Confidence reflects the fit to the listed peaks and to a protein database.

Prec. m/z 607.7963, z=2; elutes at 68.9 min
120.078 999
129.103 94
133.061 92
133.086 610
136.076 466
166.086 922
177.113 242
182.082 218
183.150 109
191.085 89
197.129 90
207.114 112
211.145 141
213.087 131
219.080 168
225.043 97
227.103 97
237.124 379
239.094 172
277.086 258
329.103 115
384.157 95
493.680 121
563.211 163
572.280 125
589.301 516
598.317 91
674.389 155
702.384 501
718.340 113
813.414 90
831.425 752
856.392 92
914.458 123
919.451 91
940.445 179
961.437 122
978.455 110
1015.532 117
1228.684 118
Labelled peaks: 166.086 = y1 +F | 237.124 = y2 +A | 384.157 = y3 +M(ox) | 211.145 = b2 +LP | 589.301 = b5 +YTN | 702.384 = b6 +L | 831.425 = b7 +E | 978.455 = b8 +M(ox) | 940.445 = y8-CH4SO | 572.280 = b5-NH3 | 813.414 = b7-H2O | 914.458 = b8-CH4SO | 961.437 = b8-NH3 | 183.150 = a2 | 674.389 = a6 | 191.085 = internal M(ox)A-CO | 219.080 = internal M(ox)A | 277.086 = internal EM(ox) | 718.340 = internal PYTNLE | 136.076 = imm(Y)
Peptide: LPYTNLEM(ox)AF - 99%
Modifications: oxidation on M8 | Formula: C56H83N11O17S | Matched intensity: 58% | Observed mass: 1213.578 Da | Residues whose order the peaks leave open: L1-P2, Y3-N5

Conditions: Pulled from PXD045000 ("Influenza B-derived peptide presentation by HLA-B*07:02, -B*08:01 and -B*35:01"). Species of origin: Homo sapiens. Protease: none. Mass spectrometer: Q Exactive.